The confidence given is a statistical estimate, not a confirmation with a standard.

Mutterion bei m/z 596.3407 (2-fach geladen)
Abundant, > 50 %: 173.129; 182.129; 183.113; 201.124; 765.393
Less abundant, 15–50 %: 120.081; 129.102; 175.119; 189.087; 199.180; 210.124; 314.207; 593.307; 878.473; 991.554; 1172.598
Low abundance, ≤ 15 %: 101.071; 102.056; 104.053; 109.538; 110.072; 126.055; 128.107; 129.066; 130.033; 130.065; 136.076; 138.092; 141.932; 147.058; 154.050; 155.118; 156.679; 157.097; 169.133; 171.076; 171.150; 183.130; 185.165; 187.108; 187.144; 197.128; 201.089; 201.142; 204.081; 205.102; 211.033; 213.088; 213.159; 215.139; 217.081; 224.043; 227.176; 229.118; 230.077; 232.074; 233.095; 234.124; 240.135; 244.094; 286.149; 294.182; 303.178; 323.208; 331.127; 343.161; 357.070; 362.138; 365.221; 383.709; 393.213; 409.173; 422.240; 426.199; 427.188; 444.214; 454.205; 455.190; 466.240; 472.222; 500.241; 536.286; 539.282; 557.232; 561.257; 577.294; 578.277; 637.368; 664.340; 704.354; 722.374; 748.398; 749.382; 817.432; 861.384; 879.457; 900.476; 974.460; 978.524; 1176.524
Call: TVIITAGNGAFK
Confidence: firm, 99%
Formula: C54H90N14O16
Calculated monoisotopic mass: 1190.6659 Da
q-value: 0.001
Source protein: Ferredoxin--NADP reductase 2 (yumC, O05268)
Organism: Bacillus subtilis
Measured neutral mass: 1190.667 Da
Stretches of unproven order: T1-V2, F11-K12
Annotation: {"internal-AG-CO": 101.071, "immonium F": 120.081, "internal-AG": 129.066, "y1-H2O": 129.102, "a2": 173.129, "b2-H2O": 183.113, "internal-VI-CO": 185.165, "internal-IT-CO": 187.144, "internal-IT-H2O": 197.128, "internal-II-CO": 199.180, "b2": 201.124, "internal-VI": 213.159, "internal-IT": 215.139, "internal-II": 227.176, "y2": 294.182, "b3": 314.207, "y3": 365.221, "y4": 422.240, "y5": 536.286, "y6": 593.307, "y7": 664.340, "y8": 765.393, "y9": 878.473, "y10": 991.554}

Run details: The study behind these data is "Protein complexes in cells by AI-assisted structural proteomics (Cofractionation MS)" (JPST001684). This sample is of Bacillus subtilis subsp. subtilis str. 168 origin. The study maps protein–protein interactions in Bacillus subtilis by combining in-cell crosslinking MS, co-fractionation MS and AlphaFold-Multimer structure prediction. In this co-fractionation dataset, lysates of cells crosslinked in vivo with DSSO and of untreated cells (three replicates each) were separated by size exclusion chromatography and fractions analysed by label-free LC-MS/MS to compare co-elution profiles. Recorded for this sample: strain: 168. The digest was prepared with trypsin. Instrument = Q Exactive.